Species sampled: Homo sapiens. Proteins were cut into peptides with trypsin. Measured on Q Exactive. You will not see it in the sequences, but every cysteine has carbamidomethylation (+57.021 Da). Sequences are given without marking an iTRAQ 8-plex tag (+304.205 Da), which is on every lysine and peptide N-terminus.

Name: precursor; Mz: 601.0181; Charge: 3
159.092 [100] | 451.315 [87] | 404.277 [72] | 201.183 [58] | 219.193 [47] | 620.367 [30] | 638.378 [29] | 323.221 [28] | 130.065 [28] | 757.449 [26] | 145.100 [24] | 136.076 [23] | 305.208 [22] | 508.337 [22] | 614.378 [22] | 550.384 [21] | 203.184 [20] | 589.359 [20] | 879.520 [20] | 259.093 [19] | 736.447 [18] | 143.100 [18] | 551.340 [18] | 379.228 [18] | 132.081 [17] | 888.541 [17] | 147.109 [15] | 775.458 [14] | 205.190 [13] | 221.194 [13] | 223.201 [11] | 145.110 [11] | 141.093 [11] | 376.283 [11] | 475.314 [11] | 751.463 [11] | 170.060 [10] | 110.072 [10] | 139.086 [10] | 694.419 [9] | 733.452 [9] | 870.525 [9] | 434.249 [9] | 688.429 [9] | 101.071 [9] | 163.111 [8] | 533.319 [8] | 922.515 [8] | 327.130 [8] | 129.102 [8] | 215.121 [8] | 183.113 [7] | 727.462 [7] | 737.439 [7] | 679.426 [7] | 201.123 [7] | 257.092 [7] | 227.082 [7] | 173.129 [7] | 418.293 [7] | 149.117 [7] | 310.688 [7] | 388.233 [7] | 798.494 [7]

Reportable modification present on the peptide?
No, none to report.

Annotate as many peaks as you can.
451.315 y1 +K, 550.384 y2 +V, 679.426 y3 +E, 736.447 y4 +G, 404.277 b1 +V, 551.340 b2 +F, 638.378 b3 +S, 751.463 b4 +L, 879.520 b5 +Q, 620.367 b3-H2O, 733.452 b4-H2O, 376.283 a1, 101.071 immonium Q, 159.092 immonium W, 305.208 tag ion

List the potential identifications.
VFSLQWGEVK - 0.99